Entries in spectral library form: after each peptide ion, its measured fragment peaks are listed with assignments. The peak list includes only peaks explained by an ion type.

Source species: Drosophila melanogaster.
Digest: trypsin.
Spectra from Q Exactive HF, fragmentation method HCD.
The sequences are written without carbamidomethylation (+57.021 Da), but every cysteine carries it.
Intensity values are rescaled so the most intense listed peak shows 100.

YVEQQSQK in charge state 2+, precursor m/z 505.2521
72.082 13 immonium V
84.045 4 immonium E-H2O
84.082 12 immonium K-NH3
101.071 9 immonium Q
102.056 4 immonium E
129.103 16 y1-H2O
130.086 7 y1-NH3
136.076 100 immonium Y
147.113 20 y1
198.088 2 int. QS-H2O
216.098 5 int. QS
235.145 90 a2
258.145 11 y2-NH3
263.139 14 b2
275.172 2 y2
344.157 2 int. QQS
362.204 14 y3
473.236 6 y4-NH3
490.262 6 y4
600.314 2 y5-H2O
601.299 8 y5-NH3
618.322 7 y5
729.354 13 y6-H2O
730.344 5 y6-NH3
747.366 41 y6
846.434 7 y7
Estimated confidence: 99%